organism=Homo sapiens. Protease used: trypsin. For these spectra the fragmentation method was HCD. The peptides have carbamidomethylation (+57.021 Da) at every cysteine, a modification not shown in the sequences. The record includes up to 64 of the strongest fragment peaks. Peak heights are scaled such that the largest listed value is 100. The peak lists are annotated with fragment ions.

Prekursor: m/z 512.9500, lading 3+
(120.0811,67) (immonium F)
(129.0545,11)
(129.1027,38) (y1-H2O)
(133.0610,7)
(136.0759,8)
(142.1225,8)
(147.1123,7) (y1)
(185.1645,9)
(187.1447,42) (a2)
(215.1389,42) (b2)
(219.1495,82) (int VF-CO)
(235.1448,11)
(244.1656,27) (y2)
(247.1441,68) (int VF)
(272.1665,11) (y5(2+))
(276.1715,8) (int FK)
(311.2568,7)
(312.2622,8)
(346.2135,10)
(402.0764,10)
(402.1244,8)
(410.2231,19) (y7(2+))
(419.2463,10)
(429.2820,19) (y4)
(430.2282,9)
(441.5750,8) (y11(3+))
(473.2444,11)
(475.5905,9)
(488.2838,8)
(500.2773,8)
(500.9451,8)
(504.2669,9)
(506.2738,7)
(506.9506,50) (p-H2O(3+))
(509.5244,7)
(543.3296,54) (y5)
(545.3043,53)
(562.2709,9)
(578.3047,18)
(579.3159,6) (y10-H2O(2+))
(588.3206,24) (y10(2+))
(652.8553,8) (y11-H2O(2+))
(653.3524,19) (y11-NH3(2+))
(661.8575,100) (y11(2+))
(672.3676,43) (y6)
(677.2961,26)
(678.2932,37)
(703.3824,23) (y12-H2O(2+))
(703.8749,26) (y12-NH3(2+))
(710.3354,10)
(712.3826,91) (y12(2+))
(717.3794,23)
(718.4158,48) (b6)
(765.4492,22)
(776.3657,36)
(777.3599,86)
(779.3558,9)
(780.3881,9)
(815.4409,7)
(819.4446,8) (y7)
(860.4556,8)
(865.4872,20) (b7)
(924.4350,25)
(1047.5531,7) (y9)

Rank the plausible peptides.
LTFKEVFENGKPK (0.99)